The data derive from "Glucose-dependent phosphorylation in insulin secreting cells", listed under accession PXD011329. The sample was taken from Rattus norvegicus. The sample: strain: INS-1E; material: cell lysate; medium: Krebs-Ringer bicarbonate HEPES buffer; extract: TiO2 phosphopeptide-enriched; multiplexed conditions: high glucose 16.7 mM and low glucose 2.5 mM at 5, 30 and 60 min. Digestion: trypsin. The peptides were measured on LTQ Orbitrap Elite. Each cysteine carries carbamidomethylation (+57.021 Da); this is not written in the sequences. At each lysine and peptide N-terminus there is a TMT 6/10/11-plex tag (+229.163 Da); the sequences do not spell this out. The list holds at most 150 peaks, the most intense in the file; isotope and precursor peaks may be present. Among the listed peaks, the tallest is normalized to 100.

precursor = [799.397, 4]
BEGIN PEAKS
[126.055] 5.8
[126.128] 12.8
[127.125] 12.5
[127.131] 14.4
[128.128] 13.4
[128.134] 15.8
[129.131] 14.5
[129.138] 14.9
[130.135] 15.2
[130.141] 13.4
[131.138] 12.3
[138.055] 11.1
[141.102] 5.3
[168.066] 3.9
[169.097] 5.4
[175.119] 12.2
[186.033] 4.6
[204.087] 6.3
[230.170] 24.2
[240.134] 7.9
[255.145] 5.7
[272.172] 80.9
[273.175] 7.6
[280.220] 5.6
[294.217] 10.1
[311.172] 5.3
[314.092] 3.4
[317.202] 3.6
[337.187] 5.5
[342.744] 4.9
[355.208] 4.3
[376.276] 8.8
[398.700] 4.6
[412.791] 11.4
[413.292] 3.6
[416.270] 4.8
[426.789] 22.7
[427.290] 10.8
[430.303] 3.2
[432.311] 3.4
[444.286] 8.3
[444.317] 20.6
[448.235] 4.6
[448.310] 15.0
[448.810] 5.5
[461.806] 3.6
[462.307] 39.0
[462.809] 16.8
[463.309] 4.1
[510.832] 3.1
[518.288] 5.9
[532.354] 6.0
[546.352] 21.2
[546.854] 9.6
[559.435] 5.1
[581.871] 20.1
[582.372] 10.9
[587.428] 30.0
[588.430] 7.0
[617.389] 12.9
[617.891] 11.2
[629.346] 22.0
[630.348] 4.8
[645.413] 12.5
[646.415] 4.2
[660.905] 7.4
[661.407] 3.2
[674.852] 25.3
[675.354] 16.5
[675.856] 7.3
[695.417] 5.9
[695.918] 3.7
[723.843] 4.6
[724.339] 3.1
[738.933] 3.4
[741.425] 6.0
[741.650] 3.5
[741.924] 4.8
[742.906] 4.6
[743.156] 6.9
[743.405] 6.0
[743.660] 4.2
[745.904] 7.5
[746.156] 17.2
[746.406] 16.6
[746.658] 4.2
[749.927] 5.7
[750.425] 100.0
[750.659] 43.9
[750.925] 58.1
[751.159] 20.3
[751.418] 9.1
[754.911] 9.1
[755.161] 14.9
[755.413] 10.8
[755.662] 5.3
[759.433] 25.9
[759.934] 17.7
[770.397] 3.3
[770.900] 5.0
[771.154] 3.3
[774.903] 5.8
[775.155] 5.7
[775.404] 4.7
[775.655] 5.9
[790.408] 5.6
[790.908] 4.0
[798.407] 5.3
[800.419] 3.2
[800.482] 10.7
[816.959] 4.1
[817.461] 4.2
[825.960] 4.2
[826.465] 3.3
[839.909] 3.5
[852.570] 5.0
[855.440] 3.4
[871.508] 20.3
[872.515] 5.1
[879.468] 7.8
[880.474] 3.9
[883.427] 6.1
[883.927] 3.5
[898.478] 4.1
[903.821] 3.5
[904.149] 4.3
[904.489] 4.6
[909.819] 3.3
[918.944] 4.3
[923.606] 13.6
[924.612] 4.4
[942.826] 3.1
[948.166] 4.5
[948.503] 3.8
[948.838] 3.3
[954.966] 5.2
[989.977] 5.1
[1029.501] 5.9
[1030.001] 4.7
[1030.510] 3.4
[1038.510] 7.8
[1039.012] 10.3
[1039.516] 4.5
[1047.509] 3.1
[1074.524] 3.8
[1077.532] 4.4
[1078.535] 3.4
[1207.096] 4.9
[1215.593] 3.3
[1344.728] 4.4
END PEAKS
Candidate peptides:
1. KPPAAPAAASS(+79.97)SSSPSERPAEQVT(+79.97)PR, 0.45
2. KPPAAPAAASSSSS(+79.97)PSERPAEQVT(+79.97)PR, 0.30
3. KPPAAPAAASSS(+79.97)SSPSERPAEQVT(+79.97)PR, 0.10
4. KPPAAPAAAS(+79.97)SSSSPSERPAEQVT(+79.97)PR, 0.05
These differ only in where the modification sits.
Observed mass: 3193.559 Da
Annotation under the best match:
mz,ion
175.119,y1
272.172,y2
723.843,y12++
587.428,b1
294.217,b1++
342.744,b2++
852.570,b4
426.789,b4++
923.606,b5
462.307,b5++
510.832,b6++
546.352,b7++
581.871,b8++
617.389,b9++
660.905,b10++
255.145,y2-NH3
355.208,y3-H3PO4
879.468,y8-H3PO4
518.288,y9-H3PO4++
674.852,y12-H3PO4++
695.417,b11-H3PO4++
738.933,b12-H3PO4++
825.960,b14-H3PO4++
559.435,a1
774.903,prec-H3PO4++++
240.134,internal PAA
311.172,internal AAPA
337.187,internal PPAA
230.170,cleaved tag
126.128,reporter
127.125,reporter
127.131,reporter
128.128,reporter
128.134,reporter
129.131,reporter
129.138,reporter
130.135,reporter
130.141,reporter
131.138,reporter
273.175,y2 isotope
427.290,b4++ isotope
462.809,b5++ isotope
463.309,b5++ 2nd isotope
546.854,b7++ isotope
582.372,b8++ isotope
588.430,b1 isotope
617.891,b9++ isotope
661.407,b10++ isotope
675.354,y12-H3PO4++ isotope
675.856,y12-H3PO4++ 2nd isotope
695.918,b11-H3PO4++ isotope
724.339,y12++ isotope
775.155,prec-H3PO4++++ isotope
775.404,prec-H3PO4++++ 2nd isotope
775.655,prec-H3PO4++++ 3rd isotope
826.465,b14-H3PO4++ isotope
880.474,y8-H3PO4 isotope
924.612,b5 isotope